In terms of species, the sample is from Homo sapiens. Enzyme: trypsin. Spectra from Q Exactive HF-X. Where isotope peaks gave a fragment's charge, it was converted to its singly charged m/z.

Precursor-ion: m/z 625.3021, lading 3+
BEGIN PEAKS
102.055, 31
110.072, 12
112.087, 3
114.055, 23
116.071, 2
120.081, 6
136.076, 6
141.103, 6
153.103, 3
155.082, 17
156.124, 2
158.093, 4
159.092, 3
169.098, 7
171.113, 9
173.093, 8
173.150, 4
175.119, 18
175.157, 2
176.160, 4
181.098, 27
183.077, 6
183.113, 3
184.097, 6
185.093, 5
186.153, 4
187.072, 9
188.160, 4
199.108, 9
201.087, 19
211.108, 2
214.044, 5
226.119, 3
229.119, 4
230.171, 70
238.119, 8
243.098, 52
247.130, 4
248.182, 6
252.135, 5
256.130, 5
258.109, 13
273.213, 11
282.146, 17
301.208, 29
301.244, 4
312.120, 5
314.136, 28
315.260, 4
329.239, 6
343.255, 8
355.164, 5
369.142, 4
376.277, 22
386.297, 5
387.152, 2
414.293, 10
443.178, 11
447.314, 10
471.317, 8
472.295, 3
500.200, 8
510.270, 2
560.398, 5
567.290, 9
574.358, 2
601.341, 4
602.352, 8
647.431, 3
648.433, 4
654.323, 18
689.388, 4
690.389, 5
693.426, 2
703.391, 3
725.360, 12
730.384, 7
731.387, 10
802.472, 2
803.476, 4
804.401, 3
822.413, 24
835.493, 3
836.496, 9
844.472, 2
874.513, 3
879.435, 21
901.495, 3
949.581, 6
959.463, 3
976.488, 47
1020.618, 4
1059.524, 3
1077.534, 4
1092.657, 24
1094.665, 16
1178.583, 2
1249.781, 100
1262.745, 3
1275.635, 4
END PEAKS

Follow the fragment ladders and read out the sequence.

The precursor has m/z 625.3021 and charge 3+, which gives a neutral mass of 1872.884 Da.

Reading from the C-terminal end, the y series starts at water plus a proton (19.018):
y1 175.119: +156.101 = R
y? 510.270: +335.151 = an unread stretch
y? 567.290: +57.020 = G
y? 654.323: +87.033 = S
y? 725.360: +71.037 = A
y? 822.413: +97.053 = P
y? 879.435: +57.022 = G
y? 976.488: +97.053 = P
y? 1077.534: +101.046 = T
y? 1178.583: +101.049 = T
y? 1275.635: +97.052 = P
From the last y ion to the intact peptide (MH+): 598.26 = an unread stretch

b ions read from the N-terminal end; the starting point is a proton (1.007):
b1 114.055: +113.048 = A with the terminal +42.01
b2 243.098: +129.043 = E
b3 314.136: +71.038 = A
b4 443.178: +129.042 = E
b5 500.200: +57.022 = G

Joining the ladders at b 500.200 and y 1275.635: 99.06 = V

Together the steps give (ac)-AEAEGVPTTPGPASG[335.151]R, with each open stretch written as its mass.

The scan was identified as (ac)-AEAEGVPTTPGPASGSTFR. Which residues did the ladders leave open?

335.151 = STF (calculated 335.148)
The peptide's calculated mass is 1872.885 Da.

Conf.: firm, 99%
Ion assignments:
102.055  imm(E)
112.087  imm(R-NH3)
114.055  b1
120.081  imm(F)
158.093  y1-NH3
175.119  y1
226.119  internal GPA
238.119  internal TPG-H2O
243.098  b2
252.135  internal PGP
256.130  internal TPG
258.109  internal AEG
314.136  b3
387.152  internal EAEG
443.178  b4
500.200  b5
510.270  y4
567.290  y5
654.323  y6
725.360  y7
804.401  y8-H2O
822.413  y8
879.435  y9
959.463  y10-NH3
976.488  y10
1059.524  y11-H2O
1077.534  y11
1178.583  y12
1275.635  y13